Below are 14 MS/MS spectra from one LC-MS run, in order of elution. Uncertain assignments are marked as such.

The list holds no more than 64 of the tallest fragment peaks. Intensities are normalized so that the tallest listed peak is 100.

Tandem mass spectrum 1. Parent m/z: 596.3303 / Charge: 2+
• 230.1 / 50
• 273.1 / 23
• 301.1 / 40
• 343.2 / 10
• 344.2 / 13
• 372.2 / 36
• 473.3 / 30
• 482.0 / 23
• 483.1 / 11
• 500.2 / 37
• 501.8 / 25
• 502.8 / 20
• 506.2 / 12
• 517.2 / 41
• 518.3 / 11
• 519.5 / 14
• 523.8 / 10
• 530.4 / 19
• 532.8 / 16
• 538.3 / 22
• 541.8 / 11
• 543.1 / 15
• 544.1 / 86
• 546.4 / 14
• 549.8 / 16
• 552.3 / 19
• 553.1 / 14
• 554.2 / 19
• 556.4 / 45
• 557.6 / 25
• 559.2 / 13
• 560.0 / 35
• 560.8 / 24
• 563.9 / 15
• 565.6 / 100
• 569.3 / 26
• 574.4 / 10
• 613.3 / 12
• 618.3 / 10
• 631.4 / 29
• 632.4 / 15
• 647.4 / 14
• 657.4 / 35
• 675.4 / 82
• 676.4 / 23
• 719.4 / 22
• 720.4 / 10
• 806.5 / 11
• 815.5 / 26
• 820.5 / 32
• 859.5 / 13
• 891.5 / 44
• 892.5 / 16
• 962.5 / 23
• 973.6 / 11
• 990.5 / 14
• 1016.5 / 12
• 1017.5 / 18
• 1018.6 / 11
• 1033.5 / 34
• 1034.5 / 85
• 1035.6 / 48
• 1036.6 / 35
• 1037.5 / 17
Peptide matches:
#1 [+229.1629]-AATTTPSGTR (confidence 98%)
Precursor error: +0.2 ppm
Assigned peaks:
| m/z | ion |
|---|---|
| 675.4 | b(5) |
| 556.4 | b(4)-H2O |
| 891.5 | y(9) |
| 517.2 | y(5) |
| 301.1 | b(1) |
| 372.2 | b(2) |
| 657.4 | b(5)-H2O |
| 820.5 | y(8) |
| 473.3 | b(3) |
| 676.4 | b(5) isotope |
| 273.1 | a(1) |
| 719.4 | y(7) |
| 1017.5 | b(9) |
| 892.5 | y(9) isotope |
| 546.4 | a(4) |
| 859.5 | b(7) |
| 344.2 | a(2) |
| 1018.6 | b(9) isotope |
| 518.3 | y(5) isotope |
| 720.4 | y(7) isotope |
| 618.3 | y(6) |
| 574.4 | b(4) |

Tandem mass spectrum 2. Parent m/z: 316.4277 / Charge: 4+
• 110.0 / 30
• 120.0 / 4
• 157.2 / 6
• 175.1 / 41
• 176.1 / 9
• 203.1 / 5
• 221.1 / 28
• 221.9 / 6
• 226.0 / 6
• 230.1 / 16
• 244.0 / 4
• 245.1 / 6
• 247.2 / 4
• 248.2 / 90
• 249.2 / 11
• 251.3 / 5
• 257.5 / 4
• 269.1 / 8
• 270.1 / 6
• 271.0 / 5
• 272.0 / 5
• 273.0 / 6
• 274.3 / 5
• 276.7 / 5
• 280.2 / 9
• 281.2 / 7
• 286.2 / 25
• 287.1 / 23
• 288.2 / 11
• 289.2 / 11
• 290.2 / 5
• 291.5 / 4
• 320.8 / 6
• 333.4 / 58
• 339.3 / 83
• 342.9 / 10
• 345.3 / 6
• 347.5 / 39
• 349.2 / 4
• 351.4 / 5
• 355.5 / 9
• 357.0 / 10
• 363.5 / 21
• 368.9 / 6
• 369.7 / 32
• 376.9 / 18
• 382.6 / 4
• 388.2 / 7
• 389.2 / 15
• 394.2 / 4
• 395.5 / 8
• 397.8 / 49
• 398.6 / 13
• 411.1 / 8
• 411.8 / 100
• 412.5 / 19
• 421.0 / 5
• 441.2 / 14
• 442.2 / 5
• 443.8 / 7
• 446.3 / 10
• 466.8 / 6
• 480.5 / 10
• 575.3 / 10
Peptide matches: unidentified

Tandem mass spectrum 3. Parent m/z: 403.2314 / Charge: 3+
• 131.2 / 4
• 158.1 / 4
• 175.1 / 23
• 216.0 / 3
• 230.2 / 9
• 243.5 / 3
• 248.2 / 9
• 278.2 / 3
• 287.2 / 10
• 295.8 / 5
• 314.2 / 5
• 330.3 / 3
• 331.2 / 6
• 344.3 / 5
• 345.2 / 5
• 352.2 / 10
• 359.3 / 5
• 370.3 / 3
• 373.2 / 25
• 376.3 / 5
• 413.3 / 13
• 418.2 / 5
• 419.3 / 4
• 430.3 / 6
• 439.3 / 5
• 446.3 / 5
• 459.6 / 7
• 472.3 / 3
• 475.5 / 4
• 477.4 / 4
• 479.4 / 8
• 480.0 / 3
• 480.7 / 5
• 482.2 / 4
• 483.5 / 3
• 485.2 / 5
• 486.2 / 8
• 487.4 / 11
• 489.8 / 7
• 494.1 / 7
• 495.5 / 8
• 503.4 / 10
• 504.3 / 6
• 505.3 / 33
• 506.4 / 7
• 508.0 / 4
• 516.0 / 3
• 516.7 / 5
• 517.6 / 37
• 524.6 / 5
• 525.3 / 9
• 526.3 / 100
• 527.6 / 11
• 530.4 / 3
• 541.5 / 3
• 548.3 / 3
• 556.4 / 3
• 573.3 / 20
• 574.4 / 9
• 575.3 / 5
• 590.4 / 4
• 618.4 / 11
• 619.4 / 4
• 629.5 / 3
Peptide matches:
#1 [+229.1629]-TSSLC[+57.0215]VRR (confidence 80%)
#2 something unlisted (confidence 20%)
Assigned peaks:
| m/z | ion |
|---|---|
| 517.6 | b(7)++ |
| 505.3 | b(3) |
| 175.1 | y(1) |
| 573.3 | y(4)-NH3 |
| 413.3 | y(3)-NH3 |
| 487.4 | b(3)-H2O |
| 618.4 | b(4) |
| 352.2 | y(5)++ |
| 574.4 | y(4)-NH3 isotope |
| 506.4 | b(3) isotope |
| 418.2 | b(2) |
| 590.4 | y(4) |
| 619.4 | b(4) isotope |

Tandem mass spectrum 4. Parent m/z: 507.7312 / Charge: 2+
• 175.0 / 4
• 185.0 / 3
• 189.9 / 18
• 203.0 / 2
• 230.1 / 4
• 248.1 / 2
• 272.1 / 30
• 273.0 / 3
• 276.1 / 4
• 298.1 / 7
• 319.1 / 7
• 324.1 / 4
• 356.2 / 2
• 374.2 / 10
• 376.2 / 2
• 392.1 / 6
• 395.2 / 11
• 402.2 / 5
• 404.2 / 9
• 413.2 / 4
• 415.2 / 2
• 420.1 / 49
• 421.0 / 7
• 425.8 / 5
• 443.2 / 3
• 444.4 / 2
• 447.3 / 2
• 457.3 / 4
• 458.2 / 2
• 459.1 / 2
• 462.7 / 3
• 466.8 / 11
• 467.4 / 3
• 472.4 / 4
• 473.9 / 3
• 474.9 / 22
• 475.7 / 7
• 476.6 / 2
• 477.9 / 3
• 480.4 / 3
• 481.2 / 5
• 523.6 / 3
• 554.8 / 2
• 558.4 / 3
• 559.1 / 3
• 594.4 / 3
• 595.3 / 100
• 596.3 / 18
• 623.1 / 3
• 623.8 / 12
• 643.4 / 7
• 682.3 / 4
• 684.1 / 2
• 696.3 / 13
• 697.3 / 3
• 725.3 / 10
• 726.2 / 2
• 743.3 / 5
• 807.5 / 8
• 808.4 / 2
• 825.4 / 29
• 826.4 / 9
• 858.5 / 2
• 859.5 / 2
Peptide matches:
#1 [+42.0106]-M[+15.9949]ETPPEPR (confidence 75%)
#2 something unlisted (confidence 25%)
Assigned peaks:
| m/z | ion |
|---|---|
| 595.3 | y(5) |
| 420.1 | b(3) |
| 272.1 | y(2) |
| 825.4 | y(7) |
| 189.9 | b(1) |
| 596.3 | y(5) isotope |
| 696.3 | y(6) |
| 725.3 | b(6)-H2O |
| 826.4 | y(7) isotope |
| 404.2 | y(7)-H2O++ |
| 807.5 | y(7)-H2O |
| 421.0 | b(3) isotope |
| 319.1 | b(2) |
| 392.1 | a(3) |
| 402.2 | b(3)-H2O |
| 481.2 | y(4)-NH3 |
| 743.3 | b(6) |
| 175.0 | y(1) |
| 697.3 | y(6) isotope |
| 726.2 | b(6)-H2O isotope |

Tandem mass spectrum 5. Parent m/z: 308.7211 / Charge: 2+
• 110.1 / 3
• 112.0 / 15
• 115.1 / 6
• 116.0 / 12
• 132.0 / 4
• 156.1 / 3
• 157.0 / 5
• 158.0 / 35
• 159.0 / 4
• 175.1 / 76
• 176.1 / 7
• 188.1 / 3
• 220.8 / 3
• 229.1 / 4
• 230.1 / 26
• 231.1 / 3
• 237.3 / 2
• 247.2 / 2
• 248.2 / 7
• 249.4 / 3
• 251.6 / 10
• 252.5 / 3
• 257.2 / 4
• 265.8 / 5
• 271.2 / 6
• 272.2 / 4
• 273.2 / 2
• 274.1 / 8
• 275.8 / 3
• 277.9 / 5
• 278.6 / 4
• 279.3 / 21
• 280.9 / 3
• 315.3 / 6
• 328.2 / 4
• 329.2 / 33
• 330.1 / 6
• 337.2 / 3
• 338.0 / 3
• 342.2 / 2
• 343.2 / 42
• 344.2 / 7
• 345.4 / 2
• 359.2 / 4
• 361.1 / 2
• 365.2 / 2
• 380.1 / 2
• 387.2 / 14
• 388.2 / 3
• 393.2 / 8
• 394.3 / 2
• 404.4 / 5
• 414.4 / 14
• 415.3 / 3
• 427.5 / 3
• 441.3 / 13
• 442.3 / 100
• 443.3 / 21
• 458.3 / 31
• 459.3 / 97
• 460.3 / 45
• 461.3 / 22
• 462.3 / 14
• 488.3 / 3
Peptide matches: no peptide assigned

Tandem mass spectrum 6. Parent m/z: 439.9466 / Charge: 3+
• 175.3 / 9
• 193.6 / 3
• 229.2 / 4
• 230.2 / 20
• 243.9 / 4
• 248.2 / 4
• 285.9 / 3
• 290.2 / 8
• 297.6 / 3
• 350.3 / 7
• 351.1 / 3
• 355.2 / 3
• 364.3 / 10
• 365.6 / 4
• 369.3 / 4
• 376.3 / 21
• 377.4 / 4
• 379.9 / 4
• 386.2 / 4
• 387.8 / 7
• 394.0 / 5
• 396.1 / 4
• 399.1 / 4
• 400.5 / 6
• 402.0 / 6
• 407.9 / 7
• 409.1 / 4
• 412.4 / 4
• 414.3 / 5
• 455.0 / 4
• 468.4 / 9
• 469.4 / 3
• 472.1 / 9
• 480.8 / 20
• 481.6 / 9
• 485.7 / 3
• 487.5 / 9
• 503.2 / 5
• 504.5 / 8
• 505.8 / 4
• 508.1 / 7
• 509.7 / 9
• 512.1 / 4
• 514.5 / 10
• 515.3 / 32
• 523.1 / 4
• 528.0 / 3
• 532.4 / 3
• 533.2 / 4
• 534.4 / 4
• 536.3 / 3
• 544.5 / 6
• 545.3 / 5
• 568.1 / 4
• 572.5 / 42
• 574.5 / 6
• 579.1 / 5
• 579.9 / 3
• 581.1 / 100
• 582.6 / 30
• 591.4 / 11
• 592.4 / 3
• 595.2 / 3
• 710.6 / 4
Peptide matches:
#1 [+229.1629]-RVLESQK[+229.1629] (confidence 55%)
#2 something unlisted (confidence 45%)
Assigned peaks:
| m/z | ion |
|---|---|
| 376.3 | y(1) |
| 591.4 | y(3) |
| 364.3 | b(4)++ |
| 468.4 | b(2)-NH3 |
| 487.5 | y(2)-NH3 |
| 472.1 | b(6)++ |
| 504.5 | y(2) |
| 377.4 | y(1) isotope |
| 469.4 | b(2)-NH3 isotope |
| 592.4 | y(3) isotope |

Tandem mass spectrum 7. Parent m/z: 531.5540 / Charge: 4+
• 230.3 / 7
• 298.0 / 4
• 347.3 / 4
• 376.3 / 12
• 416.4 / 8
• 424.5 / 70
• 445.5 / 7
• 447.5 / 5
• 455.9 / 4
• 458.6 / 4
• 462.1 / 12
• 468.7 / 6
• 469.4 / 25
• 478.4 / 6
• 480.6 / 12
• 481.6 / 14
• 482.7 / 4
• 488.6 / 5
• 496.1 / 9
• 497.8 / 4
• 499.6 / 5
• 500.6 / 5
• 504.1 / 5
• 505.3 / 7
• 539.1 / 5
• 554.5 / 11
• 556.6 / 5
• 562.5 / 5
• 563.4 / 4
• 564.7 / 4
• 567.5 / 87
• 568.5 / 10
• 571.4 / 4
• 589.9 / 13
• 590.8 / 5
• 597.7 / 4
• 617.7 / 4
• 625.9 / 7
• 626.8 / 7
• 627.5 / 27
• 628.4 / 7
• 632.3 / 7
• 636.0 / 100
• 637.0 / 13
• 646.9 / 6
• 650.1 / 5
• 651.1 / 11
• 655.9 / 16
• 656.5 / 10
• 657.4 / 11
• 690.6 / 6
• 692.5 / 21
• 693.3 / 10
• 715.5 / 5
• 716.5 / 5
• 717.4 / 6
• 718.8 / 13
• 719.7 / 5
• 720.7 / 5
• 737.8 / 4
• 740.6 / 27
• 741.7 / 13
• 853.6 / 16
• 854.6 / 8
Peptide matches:
#1 [+229.1629]-LVGGALLHGDRDGAGEK[+229.1629] (confidence 95%)
Precursor error: -1.5 ppm
Assigned peaks:
| m/z | ion |
|---|---|
| 636.0 | y(10)++ |
| 567.5 | y(9)++ |
| 424.5 | y(10)+++ |
| 627.5 | b(5) |
| 740.6 | b(6) |
| 692.5 | y(11)++ |
| 853.6 | b(7) |
| 481.6 | y(7)++ or b(3)-H2O |
| 741.7 | b(6) isotope |
| 462.1 | y(11)+++ |
| 376.3 | y(1) |
| 651.1 | b(11)-H2O++ |
| 496.1 | b(8)++ |
| 854.6 | b(7) isotope |
| 628.4 | b(5) isotope |
| 505.3 | y(2) |
| 717.4 | b(12)++ |
| 690.6 | y(5) |
| 562.5 | y(3) |

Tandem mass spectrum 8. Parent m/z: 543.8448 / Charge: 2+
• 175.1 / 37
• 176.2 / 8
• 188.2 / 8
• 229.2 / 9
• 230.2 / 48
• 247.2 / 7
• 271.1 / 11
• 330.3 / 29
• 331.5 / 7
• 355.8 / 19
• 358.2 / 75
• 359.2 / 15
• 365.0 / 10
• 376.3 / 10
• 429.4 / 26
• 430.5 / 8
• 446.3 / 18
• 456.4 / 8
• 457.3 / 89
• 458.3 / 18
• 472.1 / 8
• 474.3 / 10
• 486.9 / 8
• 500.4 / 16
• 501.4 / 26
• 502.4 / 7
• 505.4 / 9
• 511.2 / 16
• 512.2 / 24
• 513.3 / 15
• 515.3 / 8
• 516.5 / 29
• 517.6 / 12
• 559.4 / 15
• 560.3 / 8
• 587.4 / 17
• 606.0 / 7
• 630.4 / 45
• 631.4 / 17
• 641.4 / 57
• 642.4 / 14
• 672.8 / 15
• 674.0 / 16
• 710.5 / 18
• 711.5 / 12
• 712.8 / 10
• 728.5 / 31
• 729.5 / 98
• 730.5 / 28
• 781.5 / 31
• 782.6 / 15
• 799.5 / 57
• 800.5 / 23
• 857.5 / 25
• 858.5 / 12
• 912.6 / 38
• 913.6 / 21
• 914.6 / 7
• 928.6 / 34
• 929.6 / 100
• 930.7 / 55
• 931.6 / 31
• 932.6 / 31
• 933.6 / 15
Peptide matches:
#1 [+229.1629]-QVAISALR (confidence 95%)
Precursor error: -0.9 ppm
Assigned peaks:
| m/z | ion |
|---|---|
| 729.5 | y(7) |
| 457.3 | b(2) |
| 358.2 | b(1) |
| 641.4 | b(4) |
| 799.5 | b(6) |
| 630.4 | y(6) |
| 912.6 | b(7) |
| 175.1 | y(1) |
| 728.5 | b(5) |
| 781.5 | b(6)-H2O |
| 330.3 | a(1) |
| 730.5 | y(7) isotope |
| 429.4 | a(2) |
| 800.5 | b(6) isotope |
| 913.6 | b(7) isotope |
| 446.3 | y(4) |
| 710.5 | b(5)-H2O |
| 458.3 | b(2) isotope |
| 631.4 | y(6) isotope |
| 500.4 | a(3) |
| 359.2 | y(3) |
| 782.6 | b(6)-H2O isotope |
| 559.4 | y(5) |
| 642.4 | b(4) isotope |

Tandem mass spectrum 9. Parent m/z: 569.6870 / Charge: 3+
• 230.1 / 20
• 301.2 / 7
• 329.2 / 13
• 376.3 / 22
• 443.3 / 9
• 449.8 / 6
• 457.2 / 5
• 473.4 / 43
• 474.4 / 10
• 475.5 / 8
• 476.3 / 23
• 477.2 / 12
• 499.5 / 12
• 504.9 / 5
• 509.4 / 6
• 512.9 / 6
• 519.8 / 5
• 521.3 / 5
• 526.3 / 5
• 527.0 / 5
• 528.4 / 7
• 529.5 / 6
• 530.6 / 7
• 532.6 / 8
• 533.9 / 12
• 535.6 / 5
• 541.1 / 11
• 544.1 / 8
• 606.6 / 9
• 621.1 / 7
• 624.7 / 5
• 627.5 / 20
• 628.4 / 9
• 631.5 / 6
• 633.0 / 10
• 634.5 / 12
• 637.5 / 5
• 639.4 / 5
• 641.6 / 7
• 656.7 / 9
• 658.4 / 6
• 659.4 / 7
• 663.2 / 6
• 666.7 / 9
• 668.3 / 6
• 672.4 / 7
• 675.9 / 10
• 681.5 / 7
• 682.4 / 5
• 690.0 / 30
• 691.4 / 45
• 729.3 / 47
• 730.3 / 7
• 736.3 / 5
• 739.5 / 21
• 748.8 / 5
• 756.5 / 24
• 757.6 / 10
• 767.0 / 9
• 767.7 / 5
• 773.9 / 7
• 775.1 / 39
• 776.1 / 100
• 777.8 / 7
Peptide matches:
#1 [+229.1629]-VNIAPARPWPK[+229.1629] (confidence 95%)
Precursor error: -0.3 ppm
Assigned peaks:
| m/z | ion |
|---|---|
| 473.4 | y(2) |
| 690.0 | y(10)++ |
| 756.5 | y(4) |
| 476.3 | b(7)++ |
| 376.3 | y(1) |
| 627.5 | b(4) |
| 329.2 | b(1) |
| 541.1 | y(7)++ |
| 474.4 | y(2) isotope |
| 757.6 | y(4) isotope |
| 633.0 | y(9)++ |
| 628.4 | b(4) isotope |
| 666.7 | b(10)++ |
| 443.3 | b(2) |
| 528.4 | a(3) |
| 659.4 | y(3) |

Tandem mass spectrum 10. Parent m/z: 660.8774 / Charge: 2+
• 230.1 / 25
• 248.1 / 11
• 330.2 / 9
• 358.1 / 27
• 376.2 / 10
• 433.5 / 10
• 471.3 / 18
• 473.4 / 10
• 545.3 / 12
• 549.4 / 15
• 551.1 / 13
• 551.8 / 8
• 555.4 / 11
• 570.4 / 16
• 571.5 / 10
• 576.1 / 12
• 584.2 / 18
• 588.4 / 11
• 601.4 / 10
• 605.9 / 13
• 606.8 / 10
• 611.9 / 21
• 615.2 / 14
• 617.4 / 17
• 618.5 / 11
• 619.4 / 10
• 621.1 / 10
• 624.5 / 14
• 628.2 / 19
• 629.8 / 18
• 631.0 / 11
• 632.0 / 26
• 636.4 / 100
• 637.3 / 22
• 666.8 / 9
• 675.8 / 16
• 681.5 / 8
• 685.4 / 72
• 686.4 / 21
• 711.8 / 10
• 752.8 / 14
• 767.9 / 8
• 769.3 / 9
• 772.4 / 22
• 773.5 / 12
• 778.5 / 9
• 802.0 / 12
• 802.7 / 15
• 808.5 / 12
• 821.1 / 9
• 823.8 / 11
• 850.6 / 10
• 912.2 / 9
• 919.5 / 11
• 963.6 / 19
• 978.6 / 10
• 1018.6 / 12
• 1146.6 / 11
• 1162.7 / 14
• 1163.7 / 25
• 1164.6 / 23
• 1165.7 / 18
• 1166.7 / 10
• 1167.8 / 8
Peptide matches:
#1 [+229.1629]-QIVDSFVQR (confidence 99%)
Precursor error: +0.2 ppm
Assigned peaks:
| m/z | ion |
|---|---|
| 636.4 | y(5) |
| 685.4 | b(4) |
| 358.1 | b(1) |
| 772.4 | b(5) |
| 637.3 | y(5) isotope |
| 686.4 | b(4) isotope |
| 963.6 | y(8) |
| 471.3 | b(2) |
| 570.4 | b(3) |
| 549.4 | y(4) |
| 1018.6 | b(7) |
| 773.5 | b(5) isotope |
| 919.5 | b(6) |
| 1146.6 | b(8) |
| 376.2 | y(6)++ |
| 850.6 | y(7) |
| 330.2 | a(1) |

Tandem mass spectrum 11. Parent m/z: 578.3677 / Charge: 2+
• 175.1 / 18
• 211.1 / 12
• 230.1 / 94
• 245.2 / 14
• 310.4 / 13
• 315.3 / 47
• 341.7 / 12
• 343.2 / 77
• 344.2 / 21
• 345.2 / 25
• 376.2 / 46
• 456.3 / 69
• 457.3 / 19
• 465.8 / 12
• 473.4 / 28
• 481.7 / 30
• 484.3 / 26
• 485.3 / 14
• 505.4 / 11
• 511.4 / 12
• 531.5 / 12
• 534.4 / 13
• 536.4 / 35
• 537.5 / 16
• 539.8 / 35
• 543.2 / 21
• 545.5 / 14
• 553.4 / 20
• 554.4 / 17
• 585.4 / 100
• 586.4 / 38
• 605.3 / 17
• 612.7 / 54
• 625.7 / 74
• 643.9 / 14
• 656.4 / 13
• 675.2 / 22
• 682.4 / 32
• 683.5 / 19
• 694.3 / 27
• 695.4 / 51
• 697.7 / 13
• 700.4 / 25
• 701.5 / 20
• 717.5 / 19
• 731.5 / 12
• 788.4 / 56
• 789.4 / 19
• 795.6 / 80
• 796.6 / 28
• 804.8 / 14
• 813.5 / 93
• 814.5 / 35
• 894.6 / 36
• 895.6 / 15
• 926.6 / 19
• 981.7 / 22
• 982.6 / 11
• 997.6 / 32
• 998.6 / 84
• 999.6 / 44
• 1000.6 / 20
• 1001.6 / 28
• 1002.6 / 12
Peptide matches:
#1 [+229.1629]-IIEPLVSR (confidence 95%)
Precursor error: -1.5 ppm
Assigned peaks:
| m/z | ion |
|---|---|
| 585.4 | b(3) |
| 813.5 | y(7) |
| 795.6 | b(5) |
| 343.2 | b(1) |
| 456.3 | b(2) |
| 315.3 | a(1) |
| 586.4 | b(3) isotope |
| 894.6 | b(6) |
| 814.5 | y(7) isotope |
| 682.4 | b(4) |
| 796.6 | b(5) isotope |
| 700.4 | y(6) |
| 981.7 | b(7) |
| 683.5 | b(4) isotope |
| 175.1 | y(1) |
| 895.6 | b(6) isotope |
| 982.6 | b(7) isotope |

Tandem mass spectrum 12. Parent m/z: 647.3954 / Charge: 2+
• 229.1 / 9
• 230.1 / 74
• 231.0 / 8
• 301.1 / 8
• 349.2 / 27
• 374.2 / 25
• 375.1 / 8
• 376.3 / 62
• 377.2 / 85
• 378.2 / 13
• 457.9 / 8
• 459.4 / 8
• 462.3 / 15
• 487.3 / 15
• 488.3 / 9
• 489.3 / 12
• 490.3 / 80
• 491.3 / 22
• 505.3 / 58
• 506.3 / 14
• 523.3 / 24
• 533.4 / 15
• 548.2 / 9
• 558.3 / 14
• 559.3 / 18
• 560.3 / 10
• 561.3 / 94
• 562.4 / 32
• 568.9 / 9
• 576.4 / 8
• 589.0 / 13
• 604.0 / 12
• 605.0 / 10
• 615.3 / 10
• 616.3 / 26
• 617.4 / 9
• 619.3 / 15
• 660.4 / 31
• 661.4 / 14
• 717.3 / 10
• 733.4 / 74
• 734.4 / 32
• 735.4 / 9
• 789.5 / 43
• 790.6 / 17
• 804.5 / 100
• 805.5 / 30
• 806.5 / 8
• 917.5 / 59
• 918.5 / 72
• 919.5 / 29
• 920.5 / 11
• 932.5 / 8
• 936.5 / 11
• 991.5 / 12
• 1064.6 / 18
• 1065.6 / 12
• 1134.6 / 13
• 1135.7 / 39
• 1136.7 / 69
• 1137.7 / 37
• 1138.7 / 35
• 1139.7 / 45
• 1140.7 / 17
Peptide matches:
#1 [+229.1629]-FLAVEEK[+229.1629] (confidence 90%)
Precursor error: +1.3 ppm
Assigned peaks:
| m/z | ion |
|---|---|
| 804.5 | y(5) |
| 561.3 | b(3) |
| 377.2 | b(1) |
| 490.3 | b(2) |
| 733.4 | y(4) |
| 918.5 | b(6) |
| 376.3 | y(1) |
| 917.5 | y(6) |
| 505.3 | y(2) |
| 789.5 | b(5) |
| 734.4 | y(4) isotope |
| 562.4 | b(3) isotope |
| 660.4 | b(4) |
| 805.5 | y(5) isotope |
| 919.5 | b(6) isotope |
| 349.2 | a(1) |
| 491.3 | b(2) isotope |
| 790.6 | b(5) isotope |
| 462.3 | a(2) |
| 487.3 | y(2)-H2O |
| 533.4 | a(3) |
| 506.3 | y(2) isotope |
| 661.4 | b(4) isotope |
| 378.2 | b(1) isotope |
| 459.4 | y(6)++ |

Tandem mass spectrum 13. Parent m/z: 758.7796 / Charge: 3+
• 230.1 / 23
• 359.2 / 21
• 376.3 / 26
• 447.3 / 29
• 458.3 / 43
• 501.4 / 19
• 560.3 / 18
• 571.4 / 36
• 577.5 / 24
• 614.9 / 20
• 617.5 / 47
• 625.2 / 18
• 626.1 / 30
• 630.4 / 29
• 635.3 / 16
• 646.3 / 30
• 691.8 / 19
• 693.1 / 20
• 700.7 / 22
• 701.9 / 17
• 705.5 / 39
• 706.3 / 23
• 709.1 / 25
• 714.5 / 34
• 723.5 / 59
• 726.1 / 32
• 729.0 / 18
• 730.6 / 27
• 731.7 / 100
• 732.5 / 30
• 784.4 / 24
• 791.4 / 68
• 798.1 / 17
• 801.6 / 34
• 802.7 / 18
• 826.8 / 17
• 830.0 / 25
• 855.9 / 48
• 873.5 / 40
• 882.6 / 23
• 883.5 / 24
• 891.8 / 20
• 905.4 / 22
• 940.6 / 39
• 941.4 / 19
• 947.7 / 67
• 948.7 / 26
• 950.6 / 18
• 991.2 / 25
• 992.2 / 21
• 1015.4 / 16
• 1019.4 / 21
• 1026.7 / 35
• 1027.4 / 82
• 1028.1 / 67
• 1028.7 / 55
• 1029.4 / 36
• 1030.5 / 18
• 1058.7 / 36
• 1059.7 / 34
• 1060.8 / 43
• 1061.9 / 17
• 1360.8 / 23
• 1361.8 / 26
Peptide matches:
#1 [+229.1629]-TAVEM[+15.9949]AVLRQEALGLAK[+229.1629] (confidence 95%)
Precursor error: -0.6 ppm
Assigned peaks:
| m/z | ion |
|---|---|
| 947.7 | b(7) |
| 617.5 | y(4) |
| 1060.8 | b(8) |
| 1058.7 | y(8) |
| 801.6 | y(6) |
| 630.4 | b(4) |
| 447.3 | y(2) |
| 730.6 | y(5) |
| 376.3 | y(1) |
| 948.7 | b(7) isotope |
| 501.4 | b(3) |
| 625.2 | y(15)+++ |
| 802.7 | y(6) isotope |
| 560.3 | y(3) |
| 1061.9 | b(8) isotope |

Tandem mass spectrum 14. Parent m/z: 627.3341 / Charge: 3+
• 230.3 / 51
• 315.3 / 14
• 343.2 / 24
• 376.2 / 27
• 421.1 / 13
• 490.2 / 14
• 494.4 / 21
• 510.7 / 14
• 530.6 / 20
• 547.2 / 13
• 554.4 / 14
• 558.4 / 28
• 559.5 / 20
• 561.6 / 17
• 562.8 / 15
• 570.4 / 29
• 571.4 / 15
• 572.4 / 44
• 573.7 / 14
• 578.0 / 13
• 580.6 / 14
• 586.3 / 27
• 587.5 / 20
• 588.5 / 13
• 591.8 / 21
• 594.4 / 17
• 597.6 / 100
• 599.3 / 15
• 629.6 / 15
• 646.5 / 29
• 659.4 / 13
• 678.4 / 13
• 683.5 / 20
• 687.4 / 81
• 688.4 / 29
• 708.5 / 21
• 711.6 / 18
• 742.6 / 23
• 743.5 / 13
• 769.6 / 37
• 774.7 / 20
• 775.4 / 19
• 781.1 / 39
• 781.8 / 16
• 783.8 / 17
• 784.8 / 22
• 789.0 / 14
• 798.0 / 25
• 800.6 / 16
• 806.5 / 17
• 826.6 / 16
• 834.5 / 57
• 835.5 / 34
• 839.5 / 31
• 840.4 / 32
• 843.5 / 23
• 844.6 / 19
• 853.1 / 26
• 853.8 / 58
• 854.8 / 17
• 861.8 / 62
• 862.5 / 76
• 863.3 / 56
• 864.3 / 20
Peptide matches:
#1 [+229.1629]-ITNEFWTLGERER (confidence 70%)
#2 something unlisted (confidence 30%)
Assigned peaks:
| m/z | ion |
|---|---|
| 597.6 | y(9)++ |
| 687.4 | b(4) |
| 853.8 | b(12)++ |
| 834.5 | b(5) |
| 769.6 | y(12)++ |
| 835.5 | b(5) isotope |
| 688.4 | b(4) isotope |
| 646.5 | b(9)++ or y(5) |
| 558.4 | b(3) |
| 343.2 | b(1) |
| 806.5 | a(5) |
| 561.6 | b(7)++ |
| 510.7 | b(6)++ |
| 315.3 | a(1) |
| 789.0 | b(11)++ |
| 659.4 | a(4) |

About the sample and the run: Sampled organism(s): Pelagomonas calceolata. Cell pellets lysed, proteins reduced, alkylated, trypsin digested, C18 desalted, TMT10plex labelled with pooled reference channels, five sets fractionated by high-pH C18 and analysed on an LTQ Orbitrap Velos. Recorded for this sample: strain: CCMP1756; material: cells; medium: Aquil synthetic seawater; mixed conditions: iron replete, deplete and resupply at high and low light, day and night, plus pooled reference; fraction: 3. The proteins underwent trypsin digestion. These are CID spectra acquired on LTQ Orbitrap Velos. Expect fragment mass errors of up to 0.5 m/z.